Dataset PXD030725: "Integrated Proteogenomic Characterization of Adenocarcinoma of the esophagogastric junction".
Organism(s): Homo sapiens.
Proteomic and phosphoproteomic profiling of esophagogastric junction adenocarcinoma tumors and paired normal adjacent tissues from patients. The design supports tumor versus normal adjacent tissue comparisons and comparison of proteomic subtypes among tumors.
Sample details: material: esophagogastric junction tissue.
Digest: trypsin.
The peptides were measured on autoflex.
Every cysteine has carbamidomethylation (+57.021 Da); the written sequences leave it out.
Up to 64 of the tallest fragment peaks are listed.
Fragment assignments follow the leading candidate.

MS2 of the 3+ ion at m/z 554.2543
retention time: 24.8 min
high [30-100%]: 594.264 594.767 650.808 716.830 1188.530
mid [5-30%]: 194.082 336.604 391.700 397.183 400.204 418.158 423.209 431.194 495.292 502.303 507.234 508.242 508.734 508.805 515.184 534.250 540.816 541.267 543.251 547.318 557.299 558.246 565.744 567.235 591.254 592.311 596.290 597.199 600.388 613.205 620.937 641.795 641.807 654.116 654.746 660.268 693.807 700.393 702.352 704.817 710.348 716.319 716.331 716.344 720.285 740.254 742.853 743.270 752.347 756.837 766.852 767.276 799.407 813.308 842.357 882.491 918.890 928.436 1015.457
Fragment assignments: 547.318: y5; 799.407: y7 +DH; 400.204: y7²⁺; 928.436: y8 +E; 508.242: y9²⁺ +S; 594.264: y11²⁺ +GN[Deamidated]; 650.808: y12²⁺ +L; 716.331: y13²⁺ +M; 641.807: y12-H2O²⁺; 594.767: y11²⁺ M+1
Leading candidate: SAAMLGN[Deamidated]SEDHTALSR, 85%
Precursor error: -6.7 ppm | Intensity explained: 32% | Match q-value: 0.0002 | Protein: Sorting nexin-2 (SNX2, O60749) | Protein positions: 347-362 | Taxon: Homo sapiens | Measured neutral mass: 1659.741 Da | Order not fixed by the main ion series: S1-A3, G6-N7, D10-H11, T12-R16